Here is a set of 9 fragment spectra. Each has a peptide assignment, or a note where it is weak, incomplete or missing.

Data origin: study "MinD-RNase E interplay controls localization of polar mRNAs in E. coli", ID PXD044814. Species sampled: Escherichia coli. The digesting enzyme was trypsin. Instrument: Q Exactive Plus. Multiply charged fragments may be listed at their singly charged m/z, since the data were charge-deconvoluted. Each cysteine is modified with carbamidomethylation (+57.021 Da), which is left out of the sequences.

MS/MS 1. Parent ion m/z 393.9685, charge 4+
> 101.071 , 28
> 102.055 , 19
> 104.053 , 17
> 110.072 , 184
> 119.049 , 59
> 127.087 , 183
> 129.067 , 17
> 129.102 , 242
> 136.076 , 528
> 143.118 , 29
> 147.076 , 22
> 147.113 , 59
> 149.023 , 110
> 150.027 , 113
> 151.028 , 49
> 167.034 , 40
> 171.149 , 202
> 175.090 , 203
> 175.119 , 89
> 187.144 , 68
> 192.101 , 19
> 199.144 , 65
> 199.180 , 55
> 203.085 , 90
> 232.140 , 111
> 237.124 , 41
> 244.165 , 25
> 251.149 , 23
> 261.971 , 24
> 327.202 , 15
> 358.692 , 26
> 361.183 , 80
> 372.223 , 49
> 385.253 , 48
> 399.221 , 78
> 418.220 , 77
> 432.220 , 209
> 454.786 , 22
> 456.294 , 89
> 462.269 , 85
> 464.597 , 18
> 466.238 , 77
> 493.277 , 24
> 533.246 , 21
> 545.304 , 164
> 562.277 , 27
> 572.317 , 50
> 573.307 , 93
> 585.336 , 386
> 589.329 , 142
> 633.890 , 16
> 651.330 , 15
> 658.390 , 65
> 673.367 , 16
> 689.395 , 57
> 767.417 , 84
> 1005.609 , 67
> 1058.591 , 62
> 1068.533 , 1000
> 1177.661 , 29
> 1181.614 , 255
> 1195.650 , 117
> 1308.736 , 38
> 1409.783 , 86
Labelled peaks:
175.119	y1 +R
232.140	y2 +G
361.183	y3 +E
432.220	y4 +A
545.304	y5 +I
658.390	y6 +I
1058.591	y10
1195.650	y11 +H
399.221	y11^3
1308.736	y12 +L
1409.783	y13 +T
589.329	y11-H2O^2
237.124	a2
466.238	int(LHSQ)
101.071	imm Q
102.055	imm E
110.072	imm H
136.076	imm Y
Assignment: YTLHSQGKIIAEGR (0.99)
Precursor neutral mass: 1571.845 Da

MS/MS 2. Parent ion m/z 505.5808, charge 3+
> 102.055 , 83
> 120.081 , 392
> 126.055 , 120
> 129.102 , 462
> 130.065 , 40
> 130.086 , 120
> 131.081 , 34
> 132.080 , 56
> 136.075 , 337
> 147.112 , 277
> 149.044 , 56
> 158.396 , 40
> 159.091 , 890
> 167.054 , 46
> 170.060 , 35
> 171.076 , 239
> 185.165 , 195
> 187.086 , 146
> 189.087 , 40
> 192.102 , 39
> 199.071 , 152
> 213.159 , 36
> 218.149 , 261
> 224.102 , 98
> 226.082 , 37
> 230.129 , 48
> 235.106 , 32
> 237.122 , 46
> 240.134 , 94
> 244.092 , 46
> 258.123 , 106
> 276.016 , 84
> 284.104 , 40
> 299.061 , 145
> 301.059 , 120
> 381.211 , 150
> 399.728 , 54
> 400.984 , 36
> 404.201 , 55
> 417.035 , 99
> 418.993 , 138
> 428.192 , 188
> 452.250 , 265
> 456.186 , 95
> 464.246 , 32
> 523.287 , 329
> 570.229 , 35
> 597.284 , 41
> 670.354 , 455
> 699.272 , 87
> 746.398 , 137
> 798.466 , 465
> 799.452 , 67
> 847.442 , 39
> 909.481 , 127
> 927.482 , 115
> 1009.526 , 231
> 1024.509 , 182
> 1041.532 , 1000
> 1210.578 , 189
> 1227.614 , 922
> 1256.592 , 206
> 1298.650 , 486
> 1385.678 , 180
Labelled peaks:
147.112	y1 +K
218.149	y2 +A
381.211	y3 +Y
452.250	y4 +A
523.287	y5 +A
670.354	y6 +F
399.728	y7^2 +K
464.246	y8^2 +E
1041.532	y9 +N
1227.614	y10 +W
1298.650	y11 +A
1385.678	y12 +S
129.102	y1-H2O
130.086	y1-NH3
909.481	y8-H2O
1024.509	y9-NH3
1210.578	y10-NH3
199.071	b2-H2O
456.186	b4-H2O
570.229	b5-H2O
699.272	b6-H2O
102.055	a1
189.087	a2
226.082	int(NE-H2O)
230.129	int(AW-CO)
235.106	int(AY)
244.092	int(NE)
258.123	int(AW)
120.081	imm F
136.075	imm Y
159.091	imm W
Assignment: ESAWNEKFAAYAK (0.99)
Precursor neutral mass: 1513.721 Da

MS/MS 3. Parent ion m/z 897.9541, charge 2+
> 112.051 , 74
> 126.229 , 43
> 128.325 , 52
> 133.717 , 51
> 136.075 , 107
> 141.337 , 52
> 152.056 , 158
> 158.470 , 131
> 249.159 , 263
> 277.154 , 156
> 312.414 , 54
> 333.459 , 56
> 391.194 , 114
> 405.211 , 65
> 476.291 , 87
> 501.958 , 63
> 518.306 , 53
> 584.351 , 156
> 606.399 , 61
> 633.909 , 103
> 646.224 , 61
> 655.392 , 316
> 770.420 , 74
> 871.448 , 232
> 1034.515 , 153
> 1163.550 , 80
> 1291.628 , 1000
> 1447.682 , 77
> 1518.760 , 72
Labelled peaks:
584.351	y5
655.392	y6 +A
770.420	y7 +D
871.448	y8 +T
1034.515	y9 +Y
1163.550	y10 +E
1291.628	y12 +GA
1518.760	y15 +AGV
277.154	b2 +YI
405.211	b4 +AG
249.159	a2
136.075	imm Y
Assignment: YIAGVGAEYTDAPALQR (0.99)
Precursor neutral mass: 1793.894 Da

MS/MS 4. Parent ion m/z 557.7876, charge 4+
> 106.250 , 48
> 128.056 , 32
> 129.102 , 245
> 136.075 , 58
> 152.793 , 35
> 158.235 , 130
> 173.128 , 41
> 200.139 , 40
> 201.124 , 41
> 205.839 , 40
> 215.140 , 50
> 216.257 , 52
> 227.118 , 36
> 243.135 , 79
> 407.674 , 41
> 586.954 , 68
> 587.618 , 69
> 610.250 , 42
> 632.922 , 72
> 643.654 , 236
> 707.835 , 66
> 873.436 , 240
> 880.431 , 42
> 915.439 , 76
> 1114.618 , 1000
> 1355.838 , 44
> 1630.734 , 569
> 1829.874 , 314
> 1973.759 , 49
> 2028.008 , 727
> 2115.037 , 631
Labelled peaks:
707.835	y12^2
1630.734	y14 +SE
586.954	y15^3 +K
1829.874	y16 +A
915.439	y16^2
643.654	y17^3 +V
2028.008	y18 +V
2115.037	y19 +S
201.124	b2 +LS
173.128	a2
200.139	int(AK)
Assignment: LSVVAKSEPQDEQSRSQSPR (0.90)
Precursor neutral mass: 2227.121 Da

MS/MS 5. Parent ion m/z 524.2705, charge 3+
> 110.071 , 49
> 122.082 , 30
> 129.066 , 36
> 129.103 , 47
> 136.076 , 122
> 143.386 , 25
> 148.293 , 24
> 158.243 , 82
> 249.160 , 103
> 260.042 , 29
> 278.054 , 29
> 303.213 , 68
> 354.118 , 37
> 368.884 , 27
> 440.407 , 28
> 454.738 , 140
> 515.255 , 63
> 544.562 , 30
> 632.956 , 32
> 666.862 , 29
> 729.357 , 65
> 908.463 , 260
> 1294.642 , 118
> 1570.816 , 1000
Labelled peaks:
303.213	y2 +KR
908.463	y8
454.738	y8^2
1294.642	y12
729.357	y13^2 +Y
249.160	a2
110.071	imm H
136.076	imm Y
Assignment: IYGDTIPGHQADKR (0.90)
Precursor neutral mass: 1569.790 Da

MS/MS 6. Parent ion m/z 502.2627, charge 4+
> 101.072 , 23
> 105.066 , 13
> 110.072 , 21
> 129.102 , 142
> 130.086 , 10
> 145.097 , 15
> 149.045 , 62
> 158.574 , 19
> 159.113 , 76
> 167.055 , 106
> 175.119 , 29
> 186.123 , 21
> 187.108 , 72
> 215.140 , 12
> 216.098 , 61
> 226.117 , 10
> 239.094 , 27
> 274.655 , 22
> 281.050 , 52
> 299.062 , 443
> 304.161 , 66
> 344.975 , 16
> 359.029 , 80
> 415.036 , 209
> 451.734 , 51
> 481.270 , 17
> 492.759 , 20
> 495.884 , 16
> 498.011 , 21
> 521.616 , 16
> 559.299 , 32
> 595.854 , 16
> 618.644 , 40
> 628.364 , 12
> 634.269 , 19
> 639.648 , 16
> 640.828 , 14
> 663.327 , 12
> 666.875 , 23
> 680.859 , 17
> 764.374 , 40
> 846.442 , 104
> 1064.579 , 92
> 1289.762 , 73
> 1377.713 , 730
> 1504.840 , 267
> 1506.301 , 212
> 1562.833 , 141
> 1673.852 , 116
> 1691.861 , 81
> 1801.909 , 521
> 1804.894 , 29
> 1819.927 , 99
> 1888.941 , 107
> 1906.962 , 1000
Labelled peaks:
175.119	y1 +R
304.161	y2 +E
1064.579	y8
640.828	y10^2 +SE
1377.713	y11 +P
1562.833	y13 +GK
521.616	y13^3
1691.861	y14 +E
846.442	y14^2
1819.927	y15 +Q
1906.962	y16 +S
187.108	b2 +VS
1673.852	y14-H2O
1801.909	y15-H2O
1888.941	y16-H2O
159.113	a2
498.011	prec-NH3^4
186.123	int(GK)
216.098	int(SQ)
101.072	imm Q
Assignment: VSQEGKPSETRFKVEER (0.99)
Precursor neutral mass: 2005.022 Da

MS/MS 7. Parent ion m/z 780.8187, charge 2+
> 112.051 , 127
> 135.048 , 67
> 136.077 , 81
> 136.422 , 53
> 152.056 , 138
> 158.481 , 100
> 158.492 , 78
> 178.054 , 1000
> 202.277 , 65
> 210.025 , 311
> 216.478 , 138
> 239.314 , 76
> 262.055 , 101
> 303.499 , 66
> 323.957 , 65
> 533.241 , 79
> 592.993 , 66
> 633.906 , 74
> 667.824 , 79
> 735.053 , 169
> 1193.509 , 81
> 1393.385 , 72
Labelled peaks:
533.241	y5
1193.509	y11
136.077	imm Y
Assignment: M(ox)GYDEMSVVDGEGR (0.50); else MGYDEM(ox)SVVDGEGR (0.10); else other (0.40)
The fragments leave the site open.
Precursor neutral mass: 1559.623 Da

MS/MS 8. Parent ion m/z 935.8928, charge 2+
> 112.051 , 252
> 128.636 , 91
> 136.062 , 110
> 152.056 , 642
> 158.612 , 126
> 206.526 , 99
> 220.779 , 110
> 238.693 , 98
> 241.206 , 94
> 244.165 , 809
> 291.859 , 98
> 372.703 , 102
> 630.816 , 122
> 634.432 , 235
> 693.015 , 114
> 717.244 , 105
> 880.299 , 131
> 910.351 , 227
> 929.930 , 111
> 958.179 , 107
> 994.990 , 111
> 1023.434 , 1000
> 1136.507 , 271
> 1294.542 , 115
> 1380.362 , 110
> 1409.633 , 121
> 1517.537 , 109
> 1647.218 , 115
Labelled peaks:
244.165	y2 +PK
910.351	y7
1023.434	y8 +L
1136.507	y9 +I
1409.633	y12 +DGT
717.244	b8-H2O
Assignment: SAMGDDGTILCCSCVPK (0.90)
Precursor neutral mass: 1869.771 Da

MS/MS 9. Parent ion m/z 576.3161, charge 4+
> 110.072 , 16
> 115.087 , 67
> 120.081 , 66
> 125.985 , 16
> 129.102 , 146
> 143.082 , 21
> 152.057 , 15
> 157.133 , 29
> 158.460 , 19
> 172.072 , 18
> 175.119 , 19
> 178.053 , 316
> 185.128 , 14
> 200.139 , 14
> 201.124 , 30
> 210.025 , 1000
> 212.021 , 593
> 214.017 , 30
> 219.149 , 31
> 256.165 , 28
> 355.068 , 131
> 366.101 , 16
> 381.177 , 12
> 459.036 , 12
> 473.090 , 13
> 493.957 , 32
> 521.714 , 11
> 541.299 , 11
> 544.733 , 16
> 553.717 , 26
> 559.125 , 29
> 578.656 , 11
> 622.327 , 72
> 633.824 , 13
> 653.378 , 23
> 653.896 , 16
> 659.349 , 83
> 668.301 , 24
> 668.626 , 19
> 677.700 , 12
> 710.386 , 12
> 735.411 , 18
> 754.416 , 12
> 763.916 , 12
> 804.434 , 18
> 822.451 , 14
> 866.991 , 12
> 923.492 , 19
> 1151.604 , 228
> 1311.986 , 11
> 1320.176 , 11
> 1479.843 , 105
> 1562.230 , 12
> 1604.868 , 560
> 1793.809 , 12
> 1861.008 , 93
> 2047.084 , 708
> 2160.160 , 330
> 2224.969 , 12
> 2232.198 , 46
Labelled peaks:
175.119	y1 +R
653.378	y11^2
754.416	y13^2 +SD
1604.868	y14 +P
866.991	y15^2 +K
1861.008	y17 +GA
659.349	y18^3 +D
2047.084	y19 +A
2160.160	y20 +I
143.082	b2 +AA
256.165	b3 +I
115.087	a2
110.072	imm H
120.081	imm F
Assignment: AAIADGAKPSDLNRPGHVFPLR (0.90)
Precursor neutral mass: 2301.235 Da